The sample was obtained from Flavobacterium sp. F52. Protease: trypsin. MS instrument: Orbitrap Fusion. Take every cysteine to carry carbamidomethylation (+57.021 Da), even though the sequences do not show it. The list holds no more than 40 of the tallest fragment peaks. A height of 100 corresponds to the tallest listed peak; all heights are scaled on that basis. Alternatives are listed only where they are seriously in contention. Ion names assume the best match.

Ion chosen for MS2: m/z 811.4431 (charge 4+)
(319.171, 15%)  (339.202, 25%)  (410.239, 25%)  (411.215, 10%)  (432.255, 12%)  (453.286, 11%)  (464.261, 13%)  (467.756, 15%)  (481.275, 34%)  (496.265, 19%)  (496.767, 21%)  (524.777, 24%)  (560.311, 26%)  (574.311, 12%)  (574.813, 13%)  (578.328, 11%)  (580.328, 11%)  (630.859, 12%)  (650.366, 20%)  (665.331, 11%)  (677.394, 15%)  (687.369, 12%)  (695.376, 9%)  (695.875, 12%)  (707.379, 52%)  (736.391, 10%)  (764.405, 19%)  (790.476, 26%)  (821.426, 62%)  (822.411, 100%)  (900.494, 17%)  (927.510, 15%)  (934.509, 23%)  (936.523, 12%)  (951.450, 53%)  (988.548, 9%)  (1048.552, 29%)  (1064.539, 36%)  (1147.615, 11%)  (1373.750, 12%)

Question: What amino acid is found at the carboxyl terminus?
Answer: Arginine (R)

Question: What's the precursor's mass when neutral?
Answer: Subtract 1.00728 from the m/z and multiply the result by 4: 3241.743 Da.

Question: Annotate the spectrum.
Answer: y3 +GSR (319.171), y4 +I (432.255), y6 +AF (650.366), y7 +G (707.379), y8 +D (822.411), y9 +E (951.450), y10 +I (1064.539), y13 +PVI (1373.750), y13++ (687.369), y18++ (927.510), b4 (464.261), b7 +SGG (665.331), b8 +V (764.405), b9 +G (821.426), b9++ (411.215), b10 +I (934.509), b10++ (467.756), b11++ +G (496.265), b12 +G (1048.552), b12++ (524.777), b13 +V (1147.615), b13++ (574.311), b14++ +L (630.859), b15++ +E (695.376), int. PLQ (339.202), int. PLQA (410.239), int. PLQAA (481.275), int. PLQAAP (578.328), b11++ isotope (496.767), b13++ isotope (574.813), b15++ isotope (695.875)

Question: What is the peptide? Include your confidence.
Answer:
1. NVHLSGGVGIGGVLEPLQAAPVIIEDGAFIGSR (0.99)

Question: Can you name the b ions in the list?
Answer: b4, b7, b8, b9, b10, b11, b12, b13, b14 and b15.

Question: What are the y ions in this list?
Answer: y3, y4, y6, y7, y8, y9, y10, y13 and y18.

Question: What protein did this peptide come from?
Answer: 2,3,4,5-tetrahydropyridine-2,6-carboxylate N-succinyltransferase (NU08_3975, A0A444VTT1, Flavobacterium anhuiense), residues 145 to 177 (other genes whose proteins hold it: 1).